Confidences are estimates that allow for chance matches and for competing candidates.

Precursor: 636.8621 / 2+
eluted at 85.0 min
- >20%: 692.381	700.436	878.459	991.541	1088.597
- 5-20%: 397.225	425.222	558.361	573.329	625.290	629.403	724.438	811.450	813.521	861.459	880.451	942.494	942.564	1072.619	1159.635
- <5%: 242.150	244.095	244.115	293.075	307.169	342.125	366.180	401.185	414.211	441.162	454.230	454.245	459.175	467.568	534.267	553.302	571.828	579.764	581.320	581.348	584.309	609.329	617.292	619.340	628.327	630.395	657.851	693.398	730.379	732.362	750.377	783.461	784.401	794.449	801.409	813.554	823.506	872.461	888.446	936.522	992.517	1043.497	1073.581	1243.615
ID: IAPLWGPLFMK
Probability correct: 99%
Error: -0.3 ppm
Intensity explained: 52%
Cleavages seen: 6 of 10
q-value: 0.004
Protein match: CDP-diacylglycerol--glycerol-3-phosphate 3-phosphatidyltransferase (XAT740_LOCUS38918, A0A815SES3)
Location: 444-454
Precursor neutral mass: 1271.710 Da
Residues the ladder does not order: G6-L8, F9-K11
Ions assigned:
y3: 425.222
y6: 692.381
y7: 878.459
y8: 991.541
y9: 1088.597
y10: 1159.635
b5: 581.348
PLW internal: 397.225
PLWG internal: 454.245

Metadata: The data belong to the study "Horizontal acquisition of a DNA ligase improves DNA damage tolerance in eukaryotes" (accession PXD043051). organism=Adineta vaga. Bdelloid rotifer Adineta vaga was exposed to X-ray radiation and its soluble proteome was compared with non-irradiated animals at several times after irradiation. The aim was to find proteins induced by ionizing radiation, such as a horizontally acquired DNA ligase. Protein cleavage by trypsin. The spectra were recorded on timsTOF Pro.